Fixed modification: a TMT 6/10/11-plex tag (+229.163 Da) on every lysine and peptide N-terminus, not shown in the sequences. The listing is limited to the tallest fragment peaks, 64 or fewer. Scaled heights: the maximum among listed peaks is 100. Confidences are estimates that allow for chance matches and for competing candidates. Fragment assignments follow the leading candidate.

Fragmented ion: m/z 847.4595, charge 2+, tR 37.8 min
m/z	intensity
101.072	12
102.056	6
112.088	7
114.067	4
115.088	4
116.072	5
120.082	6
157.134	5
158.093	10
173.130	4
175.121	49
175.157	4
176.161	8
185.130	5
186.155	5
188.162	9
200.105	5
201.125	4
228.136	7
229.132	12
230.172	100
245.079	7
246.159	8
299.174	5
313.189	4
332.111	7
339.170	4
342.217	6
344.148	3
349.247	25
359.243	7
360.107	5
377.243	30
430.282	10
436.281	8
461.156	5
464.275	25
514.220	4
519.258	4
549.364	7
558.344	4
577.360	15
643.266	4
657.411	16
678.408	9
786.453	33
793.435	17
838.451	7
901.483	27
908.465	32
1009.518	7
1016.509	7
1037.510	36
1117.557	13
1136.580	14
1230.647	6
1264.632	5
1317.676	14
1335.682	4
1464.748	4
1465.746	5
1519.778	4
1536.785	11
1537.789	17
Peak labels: cleaved tag = 230.172 | y1 = 175.121 | b7 = 1037.510 | y7 = 786.453 | b6 = 908.465 | b1 = 377.243 | y8 = 901.483 | b2 = 464.275 | a1 = 349.247 | b5 = 793.435 | y6 = 657.411 | b3 = 577.360 | b8 = 1136.580 | y12 = 1317.676 | y10 = 1117.557 | y2-NH3 = 229.132 | immonium Q = 101.072 | y1-NH3 = 158.093 | y4 = 430.282 | b4 = 678.408 | y2 = 246.159 | a2 = 436.281 | a3 = 549.364 | int. TDD = 332.111 | a7 = 1009.518 | y9 = 1016.509 | immonium R-NH3 = 112.088 | p-H2O++ = 838.451 | y3 = 359.243 | int. DE = 245.079 | int. VQ = 228.136 | immonium F = 120.082 | immonium E = 102.056 | y11 = 1230.647 | y3-NH3 = 342.217 | int. AL-CO = 157.134 | int. TDDE = 461.156 | b9 = 1264.632 | int. QA = 200.105 | int. DDE = 360.107 | int. VQA = 299.174 | int. AL = 185.130 | y5 = 558.344 | int. SL-CO = 173.130 | int. SL = 201.125 | b10 = 1335.682 | int. QAL = 313.189 | int. DEV = 344.148
Best candidate: FSLTDDEVQALAR (99%)
Mods: only the fixed ones | Formula: C71[13C]4H121N18[15N]O25 | Error: +9.4 ppm | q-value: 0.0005

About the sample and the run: Digestion protease: trypsin. Fragment ions were generated by HCD.